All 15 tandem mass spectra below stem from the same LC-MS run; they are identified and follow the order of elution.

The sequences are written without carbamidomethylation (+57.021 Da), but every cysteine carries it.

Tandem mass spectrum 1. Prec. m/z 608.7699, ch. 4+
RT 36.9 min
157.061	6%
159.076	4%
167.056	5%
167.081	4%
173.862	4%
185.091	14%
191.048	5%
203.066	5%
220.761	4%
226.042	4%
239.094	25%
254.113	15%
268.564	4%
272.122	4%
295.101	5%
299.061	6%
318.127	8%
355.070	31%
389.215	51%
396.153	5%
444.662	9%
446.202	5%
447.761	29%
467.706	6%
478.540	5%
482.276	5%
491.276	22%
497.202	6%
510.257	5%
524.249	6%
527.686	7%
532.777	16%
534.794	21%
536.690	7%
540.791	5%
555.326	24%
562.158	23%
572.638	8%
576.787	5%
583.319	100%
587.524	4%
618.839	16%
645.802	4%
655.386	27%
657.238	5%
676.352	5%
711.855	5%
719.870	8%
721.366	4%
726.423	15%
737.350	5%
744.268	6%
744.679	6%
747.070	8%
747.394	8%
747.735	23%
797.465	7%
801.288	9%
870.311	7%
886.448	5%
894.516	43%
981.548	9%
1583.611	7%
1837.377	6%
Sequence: (ac)-M(ox)SYYCSGSSDAPSSPAAPRPASK
Reliability: probable
Chemical formula: C101H154N28O38S2; Calculated monoisotopic mass: 2431.0420 Da; Precursor error: +3.5 ppm
Fragment ions: y12^2+ at 583.319; y12^3+ at 389.215; y9 at 894.516; y9^2+ at 447.761; y6 at 655.386; y10^2+ at 491.276; y11^2+ at 534.794; y13^2+ at 618.839; y7 at 726.423; int PSS-H2O at 254.113; int PS at 185.091; y10 at 981.548; y15^2+ at 719.870; y8 at 797.465; y10-H2O^2+ at 482.276; y14^2+ at 676.352; int SD at 203.066; int PSS at 272.122; int AS at 159.076; int PS-H2O at 167.081

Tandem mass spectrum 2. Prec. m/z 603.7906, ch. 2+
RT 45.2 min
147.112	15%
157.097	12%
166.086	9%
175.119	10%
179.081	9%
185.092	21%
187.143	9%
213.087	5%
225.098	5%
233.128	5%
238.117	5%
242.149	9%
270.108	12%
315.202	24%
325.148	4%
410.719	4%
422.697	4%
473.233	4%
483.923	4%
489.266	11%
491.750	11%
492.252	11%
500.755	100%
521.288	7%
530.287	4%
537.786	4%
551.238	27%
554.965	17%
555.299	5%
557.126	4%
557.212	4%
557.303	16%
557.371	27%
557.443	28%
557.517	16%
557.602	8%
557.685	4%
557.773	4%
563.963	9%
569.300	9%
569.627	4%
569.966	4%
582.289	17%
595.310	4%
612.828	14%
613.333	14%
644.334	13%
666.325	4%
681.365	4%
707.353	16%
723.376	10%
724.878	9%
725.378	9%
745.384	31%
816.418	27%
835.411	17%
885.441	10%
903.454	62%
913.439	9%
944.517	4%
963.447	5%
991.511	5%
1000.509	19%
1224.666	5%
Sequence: (carb)-YPSATNNTPAK
Reliability: confident
Chemical formula: C51H79N15O19; Calculated monoisotopic mass: 1205.5677 Da; Precursor error: -0.8 ppm
Fragment ions: y10^2+ at 500.755; y9 at 903.454; y7 at 745.384; y8 at 816.418; y3 at 315.202; int PS at 185.092; y10 at 1000.509; y1 at 147.112; y6 at 644.334; int PS-CO at 157.097; y10-H2O^2+ isotope at 492.252; y10-H2O^2+ at 491.750; y9-H2O at 885.441; a1 at 179.081; y5 at 530.287

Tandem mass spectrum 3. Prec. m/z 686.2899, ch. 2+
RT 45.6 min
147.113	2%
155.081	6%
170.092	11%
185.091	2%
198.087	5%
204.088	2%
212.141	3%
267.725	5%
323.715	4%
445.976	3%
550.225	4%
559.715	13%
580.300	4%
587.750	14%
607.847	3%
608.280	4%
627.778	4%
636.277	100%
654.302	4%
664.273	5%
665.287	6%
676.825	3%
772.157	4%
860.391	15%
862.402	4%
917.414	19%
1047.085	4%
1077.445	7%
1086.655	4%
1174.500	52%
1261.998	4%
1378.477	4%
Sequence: (carb)-GPPCGPVNCNEK
Reliability: confident
Chemical formula: C54H86N18O20S2; Calculated monoisotopic mass: 1370.5707 Da; Precursor error: -4.0 ppm
Fragment ions: y11^2+ at 636.277; y10 at 1174.500; y8 at 917.414; y7 at 860.391; y10^2+ at 587.750; a2 at 170.092; y9 at 1077.445; int GP at 155.081; b2 at 198.087; y5 at 664.273; y4 at 550.225; y1 at 147.113

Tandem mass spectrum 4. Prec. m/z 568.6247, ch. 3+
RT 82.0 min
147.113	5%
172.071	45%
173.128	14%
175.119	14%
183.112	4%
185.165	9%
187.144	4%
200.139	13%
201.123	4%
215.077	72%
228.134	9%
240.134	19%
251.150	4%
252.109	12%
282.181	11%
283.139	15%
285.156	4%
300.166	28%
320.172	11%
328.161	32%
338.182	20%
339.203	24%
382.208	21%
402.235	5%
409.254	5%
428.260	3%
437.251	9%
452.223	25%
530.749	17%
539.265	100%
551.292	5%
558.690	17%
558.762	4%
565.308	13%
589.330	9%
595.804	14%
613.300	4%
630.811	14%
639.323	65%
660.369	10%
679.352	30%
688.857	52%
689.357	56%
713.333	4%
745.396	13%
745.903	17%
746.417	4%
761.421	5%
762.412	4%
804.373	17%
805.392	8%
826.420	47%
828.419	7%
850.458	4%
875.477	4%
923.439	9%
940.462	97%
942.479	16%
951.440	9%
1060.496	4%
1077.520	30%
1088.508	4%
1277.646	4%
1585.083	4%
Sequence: (carb)-GNLVSIHNFNINYR
Reliability: confident
Chemical formula: C75H114N24O22; Calculated monoisotopic mass: 1702.8540 Da; Precursor error: -1.0 ppm
Fragment ions: y8^2+ at 539.265; y7 at 940.462; b2 at 215.077; y10^2+ at 639.323; y11^2+ isotope at 689.357; y11^2+ at 688.857; y6 at 826.420; b3 at 328.161; y5 at 679.352; y8 at 1077.520; a3 at 300.166; y3 at 452.223; y2 at 338.182; y8-NH3^2+ at 530.749; y12^2+ isotope at 745.903; y1 at 175.119; y9^2+ at 595.804; int SI-CO at 173.128; y10-NH3^2+ at 630.811; int NL-CO at 200.139; y12^2+ at 745.396; y4 at 565.308; int HN at 252.109; y2-H2O at 320.172; int VSIH at 437.251; y7-NH3 at 923.439; int NL at 228.134; int SI-H2O at 183.112; int IH at 251.150; int SI at 201.123; y8-NH3 at 1060.496; y10 at 1277.646

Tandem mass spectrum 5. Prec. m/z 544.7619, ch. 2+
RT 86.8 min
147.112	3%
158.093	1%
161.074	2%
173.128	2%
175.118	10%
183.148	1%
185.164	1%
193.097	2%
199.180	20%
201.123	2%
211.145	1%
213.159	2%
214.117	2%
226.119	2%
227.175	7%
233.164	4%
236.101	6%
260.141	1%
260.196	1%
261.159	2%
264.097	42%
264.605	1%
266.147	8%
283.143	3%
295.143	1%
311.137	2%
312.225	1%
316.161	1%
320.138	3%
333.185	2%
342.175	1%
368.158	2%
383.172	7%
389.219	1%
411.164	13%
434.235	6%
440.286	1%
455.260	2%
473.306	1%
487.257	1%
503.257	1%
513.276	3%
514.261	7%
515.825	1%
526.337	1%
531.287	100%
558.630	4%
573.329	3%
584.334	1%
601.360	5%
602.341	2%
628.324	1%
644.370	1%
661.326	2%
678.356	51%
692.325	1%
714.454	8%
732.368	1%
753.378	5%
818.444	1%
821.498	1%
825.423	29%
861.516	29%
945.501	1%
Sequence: (carb)-GYFFPTSAR
Reliability: confident
Chemical formula: C51H69N13O14; Calculated monoisotopic mass: 1087.5087 Da; Precursor error: +0.5 ppm
Fragment ions: y5 at 531.287; y6 at 678.356; b2 at 264.097; y7 at 825.423; b3 at 411.164; y1 at 175.118; y5^2+ at 266.147; a3 at 383.172; y5-NH3 at 514.261; a2 at 236.101; y4 at 434.235; int YF-CO at 283.143; y5-H2O at 513.276; int YF at 311.137; y3 at 333.185; y6-NH3 at 661.326; y1-NH3 at 158.093; int FF at 295.143; y3-NH3 at 316.161

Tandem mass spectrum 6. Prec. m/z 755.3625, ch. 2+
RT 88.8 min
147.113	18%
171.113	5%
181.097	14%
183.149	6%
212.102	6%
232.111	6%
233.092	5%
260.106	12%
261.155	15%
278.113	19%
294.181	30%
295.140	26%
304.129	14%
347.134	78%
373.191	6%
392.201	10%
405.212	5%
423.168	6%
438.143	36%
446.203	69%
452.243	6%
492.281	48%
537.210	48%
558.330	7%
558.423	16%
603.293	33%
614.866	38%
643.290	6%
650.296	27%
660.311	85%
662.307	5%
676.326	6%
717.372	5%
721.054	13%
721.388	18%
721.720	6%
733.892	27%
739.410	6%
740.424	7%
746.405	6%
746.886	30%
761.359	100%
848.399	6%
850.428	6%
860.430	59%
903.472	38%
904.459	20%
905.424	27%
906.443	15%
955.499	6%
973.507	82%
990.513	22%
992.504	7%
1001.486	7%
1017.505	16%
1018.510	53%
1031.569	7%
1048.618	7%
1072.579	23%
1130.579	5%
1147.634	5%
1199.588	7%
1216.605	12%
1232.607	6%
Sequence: (carb)-AYCVLVTGPNMGGK
Reliability: confident
Chemical formula: C64H104N18O20S2; Calculated monoisotopic mass: 1508.7116 Da; Precursor error: -0.7 ppm
Fragment ions: y8 at 761.359; y7 at 660.311; y10 at 973.507; y9 at 860.430; b4 at 537.210; b3 at 438.143; y6 at 603.293; b5 at 650.296; y11 at 1072.579; b2 at 278.113; y1 at 147.113; y3 at 261.155; b2-H2O at 260.106; y4 at 392.201; y10-H2O at 955.499; y12 at 1232.607; int YCV at 423.168; y7-NH3 at 643.290; int PN at 212.102; int CVL at 373.191

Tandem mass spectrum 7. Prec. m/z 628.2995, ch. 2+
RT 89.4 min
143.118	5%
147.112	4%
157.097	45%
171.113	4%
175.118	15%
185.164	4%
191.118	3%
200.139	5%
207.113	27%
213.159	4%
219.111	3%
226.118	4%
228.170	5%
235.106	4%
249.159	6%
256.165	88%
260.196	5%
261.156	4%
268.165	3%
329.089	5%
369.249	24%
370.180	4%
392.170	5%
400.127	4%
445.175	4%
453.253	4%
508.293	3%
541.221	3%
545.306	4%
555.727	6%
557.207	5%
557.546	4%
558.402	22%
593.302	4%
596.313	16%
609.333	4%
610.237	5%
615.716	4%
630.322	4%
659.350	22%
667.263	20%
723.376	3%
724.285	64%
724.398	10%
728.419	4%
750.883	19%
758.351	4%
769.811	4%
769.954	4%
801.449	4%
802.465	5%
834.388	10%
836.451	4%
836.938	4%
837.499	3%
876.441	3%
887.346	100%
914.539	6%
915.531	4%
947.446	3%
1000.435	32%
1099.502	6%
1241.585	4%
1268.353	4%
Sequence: (carb)-LVIYGGMSGCR
Reliability: confident
Chemical formula: C52H86N16O16S2; Calculated monoisotopic mass: 1254.5849 Da; Precursor error: -0.4 ppm
Fragment ions: y8 at 887.346; b2 at 256.165; y7 at 724.285; b1 at 157.097; y9 at 1000.435; b3 at 369.249; y6 at 667.263; y1 at 175.118; y10 at 1099.502; a2 at 228.170; y3 at 392.170; y5 at 610.237; int VI-CO at 185.164; int VI at 213.159

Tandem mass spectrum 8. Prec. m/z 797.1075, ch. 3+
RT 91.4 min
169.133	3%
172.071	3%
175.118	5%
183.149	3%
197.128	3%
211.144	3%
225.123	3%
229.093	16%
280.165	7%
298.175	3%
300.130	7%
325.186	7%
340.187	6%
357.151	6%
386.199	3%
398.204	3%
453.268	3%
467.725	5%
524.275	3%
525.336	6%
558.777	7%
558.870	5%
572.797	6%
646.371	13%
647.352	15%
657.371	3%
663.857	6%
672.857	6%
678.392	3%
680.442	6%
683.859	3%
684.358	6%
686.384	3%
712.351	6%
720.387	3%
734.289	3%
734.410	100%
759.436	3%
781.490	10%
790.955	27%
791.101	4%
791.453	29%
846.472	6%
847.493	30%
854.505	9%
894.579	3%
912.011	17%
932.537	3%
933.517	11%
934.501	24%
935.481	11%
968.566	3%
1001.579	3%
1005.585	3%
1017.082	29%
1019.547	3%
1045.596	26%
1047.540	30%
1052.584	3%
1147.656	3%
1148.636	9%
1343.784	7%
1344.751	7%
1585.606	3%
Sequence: (carb)-AGGAGPLELLPGGPARPLGPGPAAPR
Reliability: confident
Chemical formula: C106H173N33O30; Calculated monoisotopic mass: 2388.3026 Da; Precursor error: -0.8 ppm
Fragment ions: y16^2+ at 734.410; y18^2+ at 847.493; y17^2+ isotope at 791.453; y21^2+ at 1017.082; y17^2+ at 790.955; y22^2+ at 1045.596; y19^2+ at 912.011; b3 at 229.093; int LPGG at 325.186; b4 at 300.130; int PLE at 340.187; b5 at 357.151; y1 at 175.118; precursor-H2O^3+ at 791.101; b16-H2O^2+ at 720.387; y10 at 932.537; int PL at 211.144; b11 at 1019.547; int PL-CO at 183.149; y14^2+ at 657.371; b2 at 172.071; int PLEL at 453.268; y20^2+ at 968.566

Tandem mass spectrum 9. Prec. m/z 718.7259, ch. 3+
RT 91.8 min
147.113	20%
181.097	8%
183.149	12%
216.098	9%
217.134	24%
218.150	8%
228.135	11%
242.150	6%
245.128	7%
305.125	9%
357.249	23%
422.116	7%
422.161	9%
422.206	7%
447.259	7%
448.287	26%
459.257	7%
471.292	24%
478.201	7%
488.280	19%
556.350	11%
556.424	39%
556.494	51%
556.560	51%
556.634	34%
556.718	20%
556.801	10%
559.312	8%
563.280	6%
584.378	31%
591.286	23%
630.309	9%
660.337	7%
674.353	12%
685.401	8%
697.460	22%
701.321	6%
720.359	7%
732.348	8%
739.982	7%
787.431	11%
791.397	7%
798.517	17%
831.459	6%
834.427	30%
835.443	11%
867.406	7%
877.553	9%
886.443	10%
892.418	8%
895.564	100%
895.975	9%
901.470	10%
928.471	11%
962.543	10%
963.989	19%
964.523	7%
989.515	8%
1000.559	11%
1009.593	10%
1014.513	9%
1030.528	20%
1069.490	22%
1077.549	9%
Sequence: FPTLTNINENNPTLLNPIK as its M+1 isotope
Reliability: probable
Chemical formula: C97H157N25O30; Calculated monoisotopic mass: 2152.1528 Da
Fragment ions: y8 at 895.564; y5 at 584.378; y8^2+ at 448.287; y4 at 471.292; a2 at 217.134; y3 at 357.249; y6 at 697.460; y1 at 147.113; b9 at 1030.528; y7 at 798.517; b6 at 674.353; b7 at 787.431; y9 at 1009.593; b8 at 901.470; y8-H2O at 877.553; y16-NH3^2+ at 895.975; b2 at 245.128; b4 at 459.257

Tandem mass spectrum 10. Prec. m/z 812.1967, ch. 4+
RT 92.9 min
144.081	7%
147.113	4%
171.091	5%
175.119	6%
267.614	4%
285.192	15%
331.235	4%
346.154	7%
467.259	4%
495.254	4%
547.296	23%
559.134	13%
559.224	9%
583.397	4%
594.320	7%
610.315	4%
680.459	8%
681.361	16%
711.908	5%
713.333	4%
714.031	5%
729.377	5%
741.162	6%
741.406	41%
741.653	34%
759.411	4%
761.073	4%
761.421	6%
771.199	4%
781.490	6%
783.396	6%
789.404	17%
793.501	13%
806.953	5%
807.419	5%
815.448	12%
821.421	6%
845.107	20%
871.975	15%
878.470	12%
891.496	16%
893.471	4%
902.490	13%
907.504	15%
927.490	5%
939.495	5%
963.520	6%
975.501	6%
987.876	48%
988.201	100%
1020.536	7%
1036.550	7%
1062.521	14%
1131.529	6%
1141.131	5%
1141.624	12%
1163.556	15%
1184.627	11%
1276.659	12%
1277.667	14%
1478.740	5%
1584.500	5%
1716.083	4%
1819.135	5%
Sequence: (carb)-LKPPSNVVSPLEQALSQHGAHGNNLIAVLAK
Reliability: probable
Chemical formula: C143H237N43O43; Calculated monoisotopic mass: 3244.7680 Da; Precursor error: -3.2 ppm
Fragment ions: y29^3+ at 987.876; y17^2+ at 871.975; b2 at 285.192; y18^2+ at 907.504; y16^2+ at 815.448; y22^2+ isotope at 1141.624; y23^2+ at 1184.627; int PPSNVV at 594.320; b7-H2O at 761.421; b27^3+ at 939.495; y22^2+ at 1141.131; int PPSNV at 495.254; y22^3+ at 761.073; y3 at 331.235; y1 at 147.113

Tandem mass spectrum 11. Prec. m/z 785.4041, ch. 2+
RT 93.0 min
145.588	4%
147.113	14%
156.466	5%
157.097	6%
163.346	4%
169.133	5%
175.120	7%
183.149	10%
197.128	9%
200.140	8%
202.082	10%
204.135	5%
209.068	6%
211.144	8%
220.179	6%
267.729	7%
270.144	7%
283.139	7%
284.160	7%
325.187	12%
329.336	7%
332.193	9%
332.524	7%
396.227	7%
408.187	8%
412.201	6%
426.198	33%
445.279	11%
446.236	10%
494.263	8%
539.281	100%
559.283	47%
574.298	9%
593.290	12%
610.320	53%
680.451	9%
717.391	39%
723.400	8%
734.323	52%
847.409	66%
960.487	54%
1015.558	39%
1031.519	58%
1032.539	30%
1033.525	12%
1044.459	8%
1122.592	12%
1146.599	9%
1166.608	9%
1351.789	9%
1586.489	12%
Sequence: (pyro)-QLSNLALLCQNQGK
Reliability: confident
Chemical formula: C66H112N20O22S; Calculated monoisotopic mass: 1568.7981 Da; Precursor error: -2.8 ppm
Fragment ions: b5 at 539.281; y7 at 847.409; y9 at 1031.519; y8 at 960.487; b6 at 610.320; y6 at 734.323; b4 at 426.198; y1 at 147.113; b6-NH3 at 593.290; y4 at 446.236; int SN at 202.082; y3 at 332.193; a2 at 197.128; y5 at 574.298; b7 at 723.400; b4-H2O at 408.187; a3 at 284.160; y2 at 204.135

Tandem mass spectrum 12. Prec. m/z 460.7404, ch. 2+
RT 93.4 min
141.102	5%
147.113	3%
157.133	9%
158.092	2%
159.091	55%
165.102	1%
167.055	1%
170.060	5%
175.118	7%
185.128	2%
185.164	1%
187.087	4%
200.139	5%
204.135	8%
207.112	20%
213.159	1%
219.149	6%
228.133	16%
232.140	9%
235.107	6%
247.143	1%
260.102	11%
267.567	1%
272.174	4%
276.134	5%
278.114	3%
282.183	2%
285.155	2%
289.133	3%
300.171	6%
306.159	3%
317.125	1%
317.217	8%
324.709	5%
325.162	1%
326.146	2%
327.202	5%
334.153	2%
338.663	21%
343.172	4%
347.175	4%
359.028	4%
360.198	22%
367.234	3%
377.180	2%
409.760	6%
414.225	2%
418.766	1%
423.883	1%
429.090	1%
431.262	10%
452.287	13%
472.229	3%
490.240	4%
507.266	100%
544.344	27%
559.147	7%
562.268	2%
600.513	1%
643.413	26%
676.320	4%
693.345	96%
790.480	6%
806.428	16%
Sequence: (carb)-ALWFQGR
Reliability: confident
Chemical formula: C43H61N13O10; Calculated monoisotopic mass: 919.4664 Da; Precursor error: -0.2 ppm
Fragment ions: y4 at 507.266; y5 at 693.345; imm(W) at 159.091; y3 at 360.198; y5-NH3^2+ at 338.663; b2 at 228.133; y6 at 806.428; y2 at 232.140; y1 at 175.118; int LW at 300.171; a2 at 200.139; int FQ at 276.134; y3-NH3 at 343.172; y5-NH3 at 676.320; int LW-CO at 272.174; y4-NH3 at 490.240; y5^2+ at 347.175; int WF-CO at 306.159; y1-NH3 at 158.092; int WF at 334.153

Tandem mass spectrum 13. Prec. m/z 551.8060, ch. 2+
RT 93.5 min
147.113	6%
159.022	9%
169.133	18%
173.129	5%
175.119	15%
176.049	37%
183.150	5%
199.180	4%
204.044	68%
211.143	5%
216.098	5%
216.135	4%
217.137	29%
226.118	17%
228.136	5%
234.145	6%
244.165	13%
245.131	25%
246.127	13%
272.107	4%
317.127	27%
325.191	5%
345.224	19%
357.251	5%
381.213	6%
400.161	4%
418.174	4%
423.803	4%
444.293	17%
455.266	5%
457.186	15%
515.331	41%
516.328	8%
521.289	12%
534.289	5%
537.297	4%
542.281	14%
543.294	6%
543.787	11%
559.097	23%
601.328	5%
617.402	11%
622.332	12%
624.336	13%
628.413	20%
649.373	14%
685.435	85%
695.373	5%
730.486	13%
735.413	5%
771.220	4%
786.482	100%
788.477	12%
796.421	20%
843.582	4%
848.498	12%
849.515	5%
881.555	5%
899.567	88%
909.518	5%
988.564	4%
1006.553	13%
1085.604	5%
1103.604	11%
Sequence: (carb)-CLTGLAVGLR
Reliability: confident
Chemical formula: C46H83N15O14S; Calculated monoisotopic mass: 1101.5965 Da; Precursor error: +0.9 ppm
Fragment ions: y8 at 786.482; y9 at 899.567; y7 at 685.435; b1 at 204.044; y5 at 515.331; a1 at 176.049; b2 at 317.127; y6 at 628.413; y3 at 345.224; y4 at 444.293; b4-H2O at 457.186; y1 at 175.119; precursor-NH3^2+ at 543.294; y9-H2O at 881.555; int AVG at 228.136; b3 at 418.174; b3-H2O at 400.161

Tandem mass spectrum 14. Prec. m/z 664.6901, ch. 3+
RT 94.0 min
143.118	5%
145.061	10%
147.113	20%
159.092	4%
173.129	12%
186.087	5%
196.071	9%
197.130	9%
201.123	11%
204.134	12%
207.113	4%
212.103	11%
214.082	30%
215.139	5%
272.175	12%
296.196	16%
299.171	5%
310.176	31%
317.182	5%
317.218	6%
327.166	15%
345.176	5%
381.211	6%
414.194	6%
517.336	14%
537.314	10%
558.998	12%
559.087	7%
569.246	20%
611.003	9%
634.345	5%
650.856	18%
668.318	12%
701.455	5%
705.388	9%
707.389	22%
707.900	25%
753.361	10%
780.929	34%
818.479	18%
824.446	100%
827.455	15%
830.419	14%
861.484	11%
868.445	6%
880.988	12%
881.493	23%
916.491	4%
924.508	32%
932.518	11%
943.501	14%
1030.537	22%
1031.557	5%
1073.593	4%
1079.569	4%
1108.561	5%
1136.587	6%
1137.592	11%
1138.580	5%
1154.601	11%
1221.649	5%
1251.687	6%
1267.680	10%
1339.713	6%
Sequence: (carb)-TSLSFLNRPDLPNLAYK
Reliability: confident
Chemical formula: C90H142N24O27; Calculated monoisotopic mass: 1991.0476 Da; Precursor error: +0.4 ppm
Fragment ions: y14^2+ at 824.446; y13^2+ at 780.929; y16^2+ at 924.508; y2 at 310.176; b2-H2O at 214.082; y15^2+ isotope at 881.493; y9 at 1030.537; y12^2+ at 707.389; y1 at 147.113; y11^2+ at 650.856; y7 at 818.479; b3-H2O at 327.166; int SL-CO at 173.129; y15^2+ at 880.988; int SL at 201.123; int PN at 212.103; b1 at 145.061; y6 at 705.388; y3 at 381.211; b4-H2O at 414.194; a3 at 317.182; int NLA at 299.171; b3 at 345.176; y8-NH3 at 916.491

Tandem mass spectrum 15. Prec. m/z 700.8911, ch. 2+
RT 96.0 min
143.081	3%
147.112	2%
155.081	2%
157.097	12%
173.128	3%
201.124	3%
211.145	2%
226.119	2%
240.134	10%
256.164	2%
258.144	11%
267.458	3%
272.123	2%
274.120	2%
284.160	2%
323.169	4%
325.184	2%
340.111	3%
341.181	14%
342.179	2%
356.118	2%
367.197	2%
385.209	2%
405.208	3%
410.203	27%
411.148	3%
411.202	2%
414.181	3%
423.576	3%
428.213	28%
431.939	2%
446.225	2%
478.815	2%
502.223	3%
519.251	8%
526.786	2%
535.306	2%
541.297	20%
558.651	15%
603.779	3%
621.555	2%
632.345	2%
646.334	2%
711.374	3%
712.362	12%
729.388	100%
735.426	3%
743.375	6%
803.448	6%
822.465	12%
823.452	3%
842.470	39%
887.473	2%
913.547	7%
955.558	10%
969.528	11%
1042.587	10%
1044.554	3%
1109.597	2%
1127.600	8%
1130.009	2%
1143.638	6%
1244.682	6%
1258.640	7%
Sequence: (carb)-ITTSLLPINNGSK
Reliability: confident
Chemical formula: C60H105N17O21; Calculated monoisotopic mass: 1399.7671 Da; Precursor error: +0.4 ppm
Fragment ions: y7 at 729.388; y8 at 842.470; b4-H2O at 428.213; b5-H2O at 541.297; b3-H2O at 341.181; y7-NH3 at 712.362; b1 at 157.097; b2 at 258.144; y10 at 1042.587; y9 at 955.558; b2-H2O at 240.134; y5 at 519.251; y12 at 1244.682; y11 at 1143.638; y7-H2O at 711.374; y5-NH3 at 502.223; int SL-CO at 173.128; int SL at 201.124; y4 at 405.208; int INN at 342.179; b4 at 446.225; y1 at 147.112; int LP at 211.145; int PIN at 325.184

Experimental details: Origin (species): Homo sapiens. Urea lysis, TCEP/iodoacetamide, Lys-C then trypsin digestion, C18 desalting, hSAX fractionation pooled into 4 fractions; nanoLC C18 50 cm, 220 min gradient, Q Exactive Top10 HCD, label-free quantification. Sample details: strain: NB4; material: cells; medium: RPMI-1640; method: label-free nanoLC-MS/MS, Q Exactive, Top10 HCD. Proteins were proteolysed with trypsin. Acquired with HCD fragmentation.